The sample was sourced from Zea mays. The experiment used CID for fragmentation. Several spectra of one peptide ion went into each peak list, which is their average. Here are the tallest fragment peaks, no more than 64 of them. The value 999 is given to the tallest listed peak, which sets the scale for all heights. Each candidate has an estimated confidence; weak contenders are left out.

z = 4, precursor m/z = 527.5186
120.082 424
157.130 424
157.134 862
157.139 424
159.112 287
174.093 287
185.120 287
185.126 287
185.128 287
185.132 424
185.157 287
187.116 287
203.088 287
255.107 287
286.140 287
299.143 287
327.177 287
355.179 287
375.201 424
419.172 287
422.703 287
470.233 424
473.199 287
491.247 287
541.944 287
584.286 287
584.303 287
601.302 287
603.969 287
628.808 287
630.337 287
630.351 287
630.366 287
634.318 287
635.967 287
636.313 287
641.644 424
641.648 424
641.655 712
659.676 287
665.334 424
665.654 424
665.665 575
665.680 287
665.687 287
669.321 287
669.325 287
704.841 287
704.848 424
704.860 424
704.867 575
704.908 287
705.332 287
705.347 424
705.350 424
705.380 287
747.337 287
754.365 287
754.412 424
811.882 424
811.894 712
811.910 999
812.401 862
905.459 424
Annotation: a2 = 157.134; b2 = 185.128; y2-18 = 286.140; y3 = 375.201; y7^2+ = 422.703; y12^3+ = 470.233; y4-17 = 473.199; y17^3+ = 641.648; y18^3+ = 665.334; y18^3+ iso1 = 665.665; y18^3+ iso1 = 665.680; y11^2+ = 669.325; y12^2+ = 704.848; y6 = 747.337; y13^2+ = 754.365; y14^2+ = 811.894; y14^2+ iso1 = 812.401
Best candidate: LANSVDVASLRHPEQDAER
Assignment confidence: 99%
Could also be: none
PTMs: none; Theoretical neutral mass: 2106.0454 Da; Explained intensity: 31%; Cleavages seen: 9 of 18; Source protein: Cytochrome b-c1 complex subunit Rieske, mitochondrial (P49727); Taxon: Zea mays